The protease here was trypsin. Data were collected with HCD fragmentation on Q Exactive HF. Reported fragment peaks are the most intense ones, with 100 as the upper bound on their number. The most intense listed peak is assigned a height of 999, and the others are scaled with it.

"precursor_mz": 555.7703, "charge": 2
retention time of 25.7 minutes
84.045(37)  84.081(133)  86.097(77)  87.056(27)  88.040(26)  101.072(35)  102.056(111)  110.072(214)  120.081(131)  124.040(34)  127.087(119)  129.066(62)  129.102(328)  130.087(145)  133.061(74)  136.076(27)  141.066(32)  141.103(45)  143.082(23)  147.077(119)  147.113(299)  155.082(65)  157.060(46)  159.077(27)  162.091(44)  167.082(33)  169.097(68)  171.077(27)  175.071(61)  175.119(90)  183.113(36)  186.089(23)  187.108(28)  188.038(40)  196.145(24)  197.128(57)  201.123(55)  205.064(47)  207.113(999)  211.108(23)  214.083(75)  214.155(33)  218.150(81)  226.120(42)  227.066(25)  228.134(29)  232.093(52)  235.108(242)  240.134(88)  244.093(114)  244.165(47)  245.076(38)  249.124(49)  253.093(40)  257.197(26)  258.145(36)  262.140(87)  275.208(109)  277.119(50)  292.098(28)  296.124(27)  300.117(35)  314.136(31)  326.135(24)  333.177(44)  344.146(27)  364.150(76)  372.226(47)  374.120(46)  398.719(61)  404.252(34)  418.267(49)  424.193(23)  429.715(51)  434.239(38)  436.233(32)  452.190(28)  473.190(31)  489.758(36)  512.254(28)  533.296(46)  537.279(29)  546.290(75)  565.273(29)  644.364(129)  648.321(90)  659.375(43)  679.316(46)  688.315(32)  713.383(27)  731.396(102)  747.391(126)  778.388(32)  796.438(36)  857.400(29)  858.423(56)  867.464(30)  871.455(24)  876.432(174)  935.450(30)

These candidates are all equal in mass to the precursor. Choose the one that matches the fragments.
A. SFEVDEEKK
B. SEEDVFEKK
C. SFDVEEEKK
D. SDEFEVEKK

It's A: SFEVDEEKK.

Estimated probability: 99%
Peak identities: imm. E-H2O 84.045, imm. K-NH3 84.081, imm. D 88.040, imm. E 102.056, imm. F 120.081, y1-H2O+ 129.102, y1-NH3+ 130.087, y1+ 147.113, a2+ 207.113, b2+ 235.108, y2-H2O+ 257.197, y4-H2O++ 258.145, y2+ 275.208, int EVD-H2O 326.135, int EVD 344.146, b3+ 364.150, int DEE 374.120, y3+ 404.252, y7-H2O++ 429.715, int EVDE 473.190, y8++ 512.254, y4+ 533.296, y5+ 648.321, y6+ 747.391, y7-H2O+ 858.423, y7+ 876.432
Further peaks fit a co-eluting peptide: DQAHLNVADK, 2+, precursor 555.78. Ions: b2+ 244.093, y2+ 262.140, y3+ 333.177, b4+ 452.190, y5+ 546.290, b5+ 565.273, y6+ 659.375, b6+ 679.316, b7+ 778.388, y7+ 796.438, y8+ 867.464